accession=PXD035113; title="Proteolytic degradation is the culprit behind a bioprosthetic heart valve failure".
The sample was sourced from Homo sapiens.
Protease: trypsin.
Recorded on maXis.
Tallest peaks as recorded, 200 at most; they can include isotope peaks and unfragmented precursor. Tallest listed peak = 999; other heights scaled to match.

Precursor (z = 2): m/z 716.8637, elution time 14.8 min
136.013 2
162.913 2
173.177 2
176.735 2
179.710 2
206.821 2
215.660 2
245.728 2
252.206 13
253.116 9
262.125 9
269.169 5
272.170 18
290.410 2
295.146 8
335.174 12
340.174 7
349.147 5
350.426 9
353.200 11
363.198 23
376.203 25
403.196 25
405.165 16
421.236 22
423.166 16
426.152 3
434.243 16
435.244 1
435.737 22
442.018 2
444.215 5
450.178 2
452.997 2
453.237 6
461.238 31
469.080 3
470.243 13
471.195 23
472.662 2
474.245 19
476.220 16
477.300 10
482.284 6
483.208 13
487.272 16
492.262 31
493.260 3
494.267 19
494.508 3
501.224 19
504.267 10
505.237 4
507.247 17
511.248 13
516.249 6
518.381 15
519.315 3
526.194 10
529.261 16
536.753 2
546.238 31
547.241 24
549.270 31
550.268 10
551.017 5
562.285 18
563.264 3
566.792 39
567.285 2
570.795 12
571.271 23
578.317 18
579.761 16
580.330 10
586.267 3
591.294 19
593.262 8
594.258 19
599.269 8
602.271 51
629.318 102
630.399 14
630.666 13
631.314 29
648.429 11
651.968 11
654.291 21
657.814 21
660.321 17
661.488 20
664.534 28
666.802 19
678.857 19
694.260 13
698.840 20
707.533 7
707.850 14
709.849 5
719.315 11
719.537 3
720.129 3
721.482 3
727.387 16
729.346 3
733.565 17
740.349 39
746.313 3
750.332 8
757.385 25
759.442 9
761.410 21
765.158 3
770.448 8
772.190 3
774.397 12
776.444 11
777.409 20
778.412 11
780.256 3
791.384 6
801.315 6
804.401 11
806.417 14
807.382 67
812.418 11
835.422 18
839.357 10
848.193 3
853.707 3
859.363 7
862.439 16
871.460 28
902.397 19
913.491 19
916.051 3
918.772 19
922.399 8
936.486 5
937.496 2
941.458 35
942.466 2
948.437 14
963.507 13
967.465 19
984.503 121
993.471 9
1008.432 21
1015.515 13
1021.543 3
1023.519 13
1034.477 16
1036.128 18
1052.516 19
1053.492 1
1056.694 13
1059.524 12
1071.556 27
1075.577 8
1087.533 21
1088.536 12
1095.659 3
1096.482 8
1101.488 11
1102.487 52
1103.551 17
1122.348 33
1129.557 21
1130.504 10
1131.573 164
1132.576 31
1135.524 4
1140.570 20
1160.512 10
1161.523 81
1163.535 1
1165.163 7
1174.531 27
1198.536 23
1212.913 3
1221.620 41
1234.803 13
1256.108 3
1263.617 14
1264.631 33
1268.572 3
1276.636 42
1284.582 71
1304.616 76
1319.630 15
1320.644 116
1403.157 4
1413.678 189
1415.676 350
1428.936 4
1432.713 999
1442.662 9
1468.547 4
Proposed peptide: LGMFNIQHC(cam)K(cam)K
Reliability: 65%
Next best: none
Precursor neutral mass: 1431.713 Da
Explained peaks: 1432.713 = precursor, 1131.573 = y8, 984.503 = y7, 629.318 = y4, 740.349 = y5-17, 941.458 = b8, 1132.576 = y8 iso1, 546.238 = b5-17, 492.262 = y3, 757.385 = y5, 435.737 = y6^2, 967.465 = y7-17, 660.321 = y10^2, 1319.630 = y10, 707.850 = precursor-18^2, 1101.488 = b9, 804.401 = b7, 563.264 = b5, 942.466 = b8 iso1